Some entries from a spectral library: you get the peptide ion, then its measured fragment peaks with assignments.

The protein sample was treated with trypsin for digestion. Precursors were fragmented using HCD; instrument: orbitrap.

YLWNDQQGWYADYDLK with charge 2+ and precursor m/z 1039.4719
101.071,5 immonium Q
110.071,2
120.081,5
129.102,10 y(1)-H2O
130.065,10
130.086,6 y(1)-NH3
132.081,6
136.076,57 immonium Y
141.103,5
147.113,14 y(1)
159.076,2
159.092,100 immonium W
169.097,2
170.060,6
175.120,1
186.087,2 int. QG
187.074,2
187.087,4
201.124,2
202.081,2 int. ND-CO
207.113,2 int. YA-CO
214.097,3
216.102,1
216.112,1 int. GW-CO
217.134,6
230.078,4 int. ND
233.093,1
235.108,3 int. YA
240.098,2
242.187,2 y(2)-H2O
244.109,6 int. GW
245.129,4
247.104,2
249.160,27 a(2)
251.103,3 int. DY-CO
257.127,2
260.197,18 y(2)
272.176,4 int. LW-CO
273.137,2 int. WN-CO
277.155,12 b(2)
279.097,6 int. DY
284.103,10
297.118,1
300.172,5 int. LW
301.131,7 int. WN
322.160,2
341.112,2
346.176,4
350.133,7 int. YAD
358.136,4 int. NDQ
372.171,2
375.223,10 y(3)
382.103,2
394.124,8 int. DYD
399.130,10
407.170,3 int. GWY
414.216,1 int. LWN
416.157,11 int. WND
429.172,2 int. DQQG
433.183,2
455.203,3
463.235,2 b(3)
465.161,5 int. ADYD
466.171,2
478.208,2 int. GWYA
483.200,3
486.190,2
490.204,1
509.158,1
510.164,2
518.205,2
527.189,2
538.288,13 y(4)
544.217,3 int. WNDQ
561.244,2
577.276,1 b(4)
578.233,1
581.246,1
618.310,2
628.224,5
653.314,10 y(5)
692.296,2
712.265,2
721.292,1
724.351,16 y(6)
887.418,16 y(7)
1073.487,5 y(8)
1130.515,13 y(9)
1166.464,2
1241.556,4 y(10)-NH3
1242.537,3
1258.564,3 y(10)
1259.599,2
1293.531,2
1369.626,3
1501.668,2 y(12)
1502.649,2
1615.688,2
1616.706,4
1617.689,2
How sure: 99%

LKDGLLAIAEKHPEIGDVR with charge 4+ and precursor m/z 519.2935
102.055,4 immonium E
110.072,14 immonium H
120.081,14
129.103,52
130.066,5
130.087,8
136.076,100
141.103,4
143.119,2
147.114,16
157.134,7
159.092,12
169.135,2
171.114,9
175.120,10 y(1)
181.098,3
185.129,5
185.166,5
199.109,8 b(4)-NH3^2+
199.182,13
201.125,5
227.104,4
227.176,5
229.120,6
231.125,12
240.136,6
242.188,3 b(2)
248.162,8
249.161,71
252.136,5
258.146,9
270.146,10
274.189,42 y(2)
276.157,3
277.156,11
284.198,3 int. GLL
286.141,12 int. DGL
304.134,3
325.190,2
357.213,3 b(3)
358.162,3
361.246,6
373.192,4
381.217,49
393.213,5 y(7)^2+
399.229,3 int. DGLL
401.187,17
414.237,4 b(4)
417.219,3
418.245,5
442.231,3
446.239,4 y(4)
448.232,9
461.744,6 y(8)^2+
466.242,3 int. AEKH
470.263,2
486.277,4
492.288,6
496.262,2
499.327,4 a(5)
512.240,2 int. PEIGD
514.271,10
527.322,8 b(5)
531.327,4
539.237,4
539.289,2
559.333,5
561.319,5
563.325,13
590.313,3 y(10)^2+
597.310,3
598.363,5
615.321,5
616.803,5
625.832,12 y(11)^2+
632.355,5
640.407,4 b(6)
652.326,7
664.373,24
666.333,12
674.360,3
678.395,5
682.374,5 y(12)^2+
688.366,5 y(6)
711.442,6 b(7)
717.894,7 y(13)^2+
722.877,7
738.384,3
743.418,5
761.426,63
785.419,49 y(7)
807.440,6
822.436,2
870.437,5
922.474,21 y(8)
977.476,3
983.521,2
1056.512,3
1185.566,2
1232.597,4
How sure: 90%

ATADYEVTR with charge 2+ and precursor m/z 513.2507
100.076,28
101.072,7
102.056,8 immonium E
110.061,13
110.072,16
112.088,5 immonium R-NH3
115.087,4
116.071,4
120.082,7
127.088,22
129.067,3
129.103,38
130.087,5
136.077,59 immonium Y
141.067,6
143.119,3
145.098,93 a(2)
147.114,9
155.083,53 b(2)-H2O
158.094,12 y(1)-NH3
159.078,9 int. AD-CO
173.093,54 b(2)
173.129,4 int. VT-CO
175.120,46 y(1)
181.099,5
183.078,3
184.109,5
185.094,3
186.089,4
187.073,11 int. AD
187.146,13
195.078,11
197.130,4
198.125,3
199.109,9
201.125,8 int. VT
203.105,3
207.115,3
212.105,11
215.140,7
226.121,19 b(3)-H2O
227.104,11
229.119,3 int. EV
235.146,6
251.104,11 int. DY-CO
258.110,4
259.142,15 y(2)-NH3
265.120,7 int. YE-CO
270.110,3 int. TAD-H2O
272.139,6
276.169,12 y(2)
279.100,8 int. DY
282.110,5
286.155,5
288.121,12 int. TAD
289.164,6
290.147,3
293.115,11 int. YE
306.111,3
307.095,13
324.121,8
341.148,9 b(4)-H2O
350.143,6
358.211,8 y(3)-NH3
359.159,4 b(4)
375.238,28 y(3)
388.233,6
392.186,3 int. YEV
408.143,9 int. DYE
413.218,4
451.185,3 int. TADY
456.753,5
459.271,13
461.744,6
479.180,9 int. ADYE
486.271,5 y(4)-H2O
496.252,3
496.747,6
504.282,39 y(4)
511.301,4
556.289,6
573.315,36
584.283,5
667.346,76 y(5)
686.399,36
697.407,6
741.407,4
764.361,3 y(6)-H2O
765.350,4 y(6)-NH3
782.374,80 y(6)
796.384,3
797.435,7
815.444,20
825.431,3
835.404,4 y(7)-H2O
836.393,3
853.411,100 y(7)
878.471,3
954.461,11 y(8)
964.444,4
How sure: 99%